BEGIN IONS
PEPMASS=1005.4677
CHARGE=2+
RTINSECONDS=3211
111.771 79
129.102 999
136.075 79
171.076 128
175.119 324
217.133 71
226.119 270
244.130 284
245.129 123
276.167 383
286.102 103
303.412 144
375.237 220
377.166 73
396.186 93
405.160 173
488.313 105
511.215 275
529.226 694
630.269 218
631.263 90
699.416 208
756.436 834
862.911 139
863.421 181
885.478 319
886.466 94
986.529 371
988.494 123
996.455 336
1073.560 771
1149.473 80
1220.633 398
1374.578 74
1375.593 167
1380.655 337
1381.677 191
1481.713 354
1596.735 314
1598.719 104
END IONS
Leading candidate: (+27.99)-AADKDTC(+57.02)FSTEGPNLVTR [90%]
PTMs: formylation on the N-terminus and carbamidomethylation on C7; Formula: C83H132N24O32S; Theoretical neutral mass: 2008.9160 Da; From protein: Albumin (Alb, P07724); Taxon: Mus musculus
Fragment annotation:
ion	m/z
b2	171.076
y1	175.119
internal DK	244.130
y2	276.167
b3	286.102
y3	375.237
b4-H2O	396.186
y4	488.313
b5-H2O	511.215
b5	529.226
b6	630.269
y6	699.416
y7	756.436
y15^2	862.911
y8	885.478
y9	986.529
precursor-H2O^2	996.455
y10	1073.560
y11	1220.633
y12	1380.655
y13	1481.713
y14	1596.735

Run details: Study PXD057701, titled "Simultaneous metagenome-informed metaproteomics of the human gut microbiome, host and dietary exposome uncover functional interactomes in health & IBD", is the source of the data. Species listed for the study: Homo sapiens and Mus musculus. Digestion of the proteins employed trypsin. Fragmentation was done with HCD.